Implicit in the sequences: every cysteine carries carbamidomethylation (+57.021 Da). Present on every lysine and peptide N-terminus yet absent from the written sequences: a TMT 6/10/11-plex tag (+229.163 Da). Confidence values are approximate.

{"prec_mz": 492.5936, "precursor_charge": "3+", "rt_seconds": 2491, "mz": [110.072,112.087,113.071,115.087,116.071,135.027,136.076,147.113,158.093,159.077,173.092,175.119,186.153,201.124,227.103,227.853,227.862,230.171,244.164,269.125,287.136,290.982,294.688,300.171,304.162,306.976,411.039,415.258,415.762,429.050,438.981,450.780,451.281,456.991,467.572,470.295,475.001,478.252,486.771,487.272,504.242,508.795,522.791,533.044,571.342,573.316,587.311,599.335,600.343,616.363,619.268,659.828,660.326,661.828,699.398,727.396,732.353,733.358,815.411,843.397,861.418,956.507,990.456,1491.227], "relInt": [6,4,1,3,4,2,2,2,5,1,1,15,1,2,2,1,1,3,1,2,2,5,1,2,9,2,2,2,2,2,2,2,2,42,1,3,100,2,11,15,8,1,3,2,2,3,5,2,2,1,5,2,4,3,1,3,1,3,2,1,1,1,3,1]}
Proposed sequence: TREQLDAEER, very high, 99%
PTMs: only the fixed ones
Molecular formula: C57[13C]4H103N18[15N]O23
Monoisotopic mass: 1474.7579 Da
Share of listed intensity explained: 23%
Backbone bonds with an ion: 7 of 9
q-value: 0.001
Source protein: Small ribosomal subunit protein mS25 (mRpS25, Q9VY28)
Protein positions: 110-119
Species: Drosophila melanogaster
Neutral mass: 1474.759 Da
Order not fixed by the main ion series: T1-R2, A7-E8
Interpreted peaks:
| m/z | ion |
|---|---|
| 112.09 | imm. R-NH3 |
| 158.09 | y1-NH3+ |
| 175.12 | y1+ |
| 230.17 | cleaved tag |
| 244.16 | b2++ |
| 287.14 | y2-NH3+ |
| 300.17 | b3-NH3++ |
| 304.16 | y2+ |
| 470.30 | b2-NH3+ |
| 478.25 | b6-NH3++ |
| 486.77 | b6++ |
| 504.24 | y4+ |
| 599.34 | b3-NH3+ |
| 616.36 | b3+ |
| 619.27 | y5+ |
| 727.40 | b4-NH3+ |
| 732.35 | y6+ |

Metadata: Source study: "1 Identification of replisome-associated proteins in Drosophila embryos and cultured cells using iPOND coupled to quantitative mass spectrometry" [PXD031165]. Source species: Drosophila melanogaster. The digestion used trypsin. The experiment used HCD for fragmentation.